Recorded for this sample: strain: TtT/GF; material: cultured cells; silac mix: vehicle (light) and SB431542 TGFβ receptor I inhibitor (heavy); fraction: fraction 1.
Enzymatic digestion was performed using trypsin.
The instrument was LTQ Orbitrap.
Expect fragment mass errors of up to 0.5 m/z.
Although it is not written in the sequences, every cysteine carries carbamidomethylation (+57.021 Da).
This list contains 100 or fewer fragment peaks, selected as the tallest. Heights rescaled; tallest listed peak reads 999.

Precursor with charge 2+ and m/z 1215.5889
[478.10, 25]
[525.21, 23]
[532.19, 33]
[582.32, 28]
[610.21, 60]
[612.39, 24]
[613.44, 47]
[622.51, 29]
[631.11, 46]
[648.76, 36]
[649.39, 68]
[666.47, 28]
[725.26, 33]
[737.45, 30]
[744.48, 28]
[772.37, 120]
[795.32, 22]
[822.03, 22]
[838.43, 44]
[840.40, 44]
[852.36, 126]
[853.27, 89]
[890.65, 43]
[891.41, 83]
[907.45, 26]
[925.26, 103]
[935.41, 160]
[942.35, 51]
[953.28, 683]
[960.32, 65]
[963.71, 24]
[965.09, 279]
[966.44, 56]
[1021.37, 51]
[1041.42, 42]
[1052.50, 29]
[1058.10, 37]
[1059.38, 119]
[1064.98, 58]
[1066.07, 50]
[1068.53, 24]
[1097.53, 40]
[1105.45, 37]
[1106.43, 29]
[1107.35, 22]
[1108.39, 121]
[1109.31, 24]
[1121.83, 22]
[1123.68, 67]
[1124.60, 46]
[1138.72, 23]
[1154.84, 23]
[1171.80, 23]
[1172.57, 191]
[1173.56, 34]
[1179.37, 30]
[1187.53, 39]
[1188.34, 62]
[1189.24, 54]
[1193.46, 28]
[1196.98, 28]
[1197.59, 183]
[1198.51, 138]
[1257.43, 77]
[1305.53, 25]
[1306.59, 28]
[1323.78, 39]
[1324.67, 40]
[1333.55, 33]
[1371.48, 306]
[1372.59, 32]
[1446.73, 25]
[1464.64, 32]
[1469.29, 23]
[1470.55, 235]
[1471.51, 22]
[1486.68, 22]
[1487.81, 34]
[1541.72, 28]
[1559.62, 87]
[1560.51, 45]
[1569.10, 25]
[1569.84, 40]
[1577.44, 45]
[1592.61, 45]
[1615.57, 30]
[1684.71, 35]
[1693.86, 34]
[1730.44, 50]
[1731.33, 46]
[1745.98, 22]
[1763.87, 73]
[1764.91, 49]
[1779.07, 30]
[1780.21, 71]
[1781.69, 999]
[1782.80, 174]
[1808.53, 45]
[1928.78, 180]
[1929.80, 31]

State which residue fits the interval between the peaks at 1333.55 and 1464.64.
Observed difference: 131.09. Matching residue: methionine (M). Residue mass: 131.04.

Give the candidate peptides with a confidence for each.
DVSSLFPDVVNCMQTDNLELK(+6)
Match confidence: confident, 99%
Other contenders: none

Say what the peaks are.
631.11 b6-18; 838.43 y7; 891.41 y15(2+); 942.35 b9-18; 960.32 b9; 965.09 y16(2+); 966.44 y8; 1021.37 y17(2+); 1041.42 b10-18; 1059.38 b10; 1097.53 y9; 1108.39 y19(2+); 1257.43 y10; 1333.55 b12; 1371.48 y11; 1372.59 y11 isotope; 1464.64 b13; 1470.55 y12; 1471.51 y12 isotope; 1592.61 b14; 1684.71 y14; 1781.69 y15; 1782.80 y15 isotope; 1928.78 y16; 1929.80 y16 isotope

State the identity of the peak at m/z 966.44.
The ion observed at m/z 966.44 is y8. It represents the last 8 residues (QTDNLELK), charge 1+.

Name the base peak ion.
The ion y15 gives the peak at m/z 1781.69; it corresponds to the last 15 residues (PDVVNCMQTDNLELK), charge 1+.

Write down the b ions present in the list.
b9, b10, b12, b13 and b14.

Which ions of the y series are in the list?
y7, y8, y9, y10, y11, y12, y14, y15, y16, y17 and y19.